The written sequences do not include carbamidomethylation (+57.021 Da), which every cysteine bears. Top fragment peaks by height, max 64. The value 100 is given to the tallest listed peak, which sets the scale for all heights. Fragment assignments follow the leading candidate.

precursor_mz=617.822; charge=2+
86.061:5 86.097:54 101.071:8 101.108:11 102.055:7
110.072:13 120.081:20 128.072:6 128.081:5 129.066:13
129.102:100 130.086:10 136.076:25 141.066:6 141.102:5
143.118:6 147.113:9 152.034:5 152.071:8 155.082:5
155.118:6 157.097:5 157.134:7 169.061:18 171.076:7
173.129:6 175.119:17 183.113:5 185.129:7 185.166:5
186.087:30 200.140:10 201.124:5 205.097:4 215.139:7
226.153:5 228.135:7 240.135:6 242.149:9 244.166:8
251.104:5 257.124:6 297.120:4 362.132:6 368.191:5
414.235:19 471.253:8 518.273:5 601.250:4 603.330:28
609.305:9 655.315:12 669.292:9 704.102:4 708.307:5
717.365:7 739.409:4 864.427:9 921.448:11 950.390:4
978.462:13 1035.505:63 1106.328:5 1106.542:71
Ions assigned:
175.12: y1 +R
603.33: y5
717.37: y6 +N
1035.51: y10
1106.54: y11 +A
200.14: b2 +KA
518.27: b6
183.11: b2-NH3
240.14: b3-NH3
101.11: a1
609.31: precursor-NH3²⁺
101.07: int(AG-CO)
129.07: int(AG)
173.13: int(SI-CO)
186.09: int(AGG)
201.12: int(SI)
205.10: int(GF)
86.10: imm L/I
120.08: imm F
Call: KAGGGFNPMSIR (confidence 99%)
Monoisotopic mass: 1233.6288 Da
Explained intensity: 46%
Cleavages seen: 5 of 11
Order not shown by the fragments: G3-F6, P8-I11

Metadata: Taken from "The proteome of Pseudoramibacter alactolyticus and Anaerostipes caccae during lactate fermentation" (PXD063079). Species listed for the study: Anaerostipes caccae and Pseudoramibacter alactolyticus. Sample details: material: cells; time: mid-exponential phase. Cleaved with trypsin. Measured on Q Exactive (HCD).